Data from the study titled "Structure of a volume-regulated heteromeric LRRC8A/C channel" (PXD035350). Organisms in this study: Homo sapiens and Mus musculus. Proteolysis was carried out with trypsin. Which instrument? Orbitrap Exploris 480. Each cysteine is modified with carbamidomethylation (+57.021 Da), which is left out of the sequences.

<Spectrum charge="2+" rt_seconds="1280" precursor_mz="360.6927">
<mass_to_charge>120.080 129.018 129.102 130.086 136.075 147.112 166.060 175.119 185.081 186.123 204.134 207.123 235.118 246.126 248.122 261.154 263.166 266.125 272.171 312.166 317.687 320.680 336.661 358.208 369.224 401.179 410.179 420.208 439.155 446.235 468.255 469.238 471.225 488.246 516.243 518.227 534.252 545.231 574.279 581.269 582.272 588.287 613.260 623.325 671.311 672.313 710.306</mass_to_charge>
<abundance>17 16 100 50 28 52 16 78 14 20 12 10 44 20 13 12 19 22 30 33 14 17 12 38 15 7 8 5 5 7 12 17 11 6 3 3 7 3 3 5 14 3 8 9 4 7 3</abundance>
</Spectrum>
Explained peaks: y1+ +K (147.112), y2+ +G (204.134), y3+ +G (261.154), y4+ +P (358.208), y6+ +HQ (623.325), y6++ (312.166), b2+ +PH (235.118), y1-H2O+ (129.102), y1-NH3+ (130.086), y2-H2O+ (186.123), y5-NH3+ (469.238), a2+ (207.123)
Best hit: PHQPGGK
How sure: 99%
Mods: none | Molecular formula: C31H49N11O9 | Error: -0.9 ppm | Cleavages seen: 6 of 6 | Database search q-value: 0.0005 | Protein: Protein FMC1 homolog (FMC1, Q96HJ9) | Neutral mass: 719.371 Da | Termini: one end was not made by the enzyme | Order taken from the database: none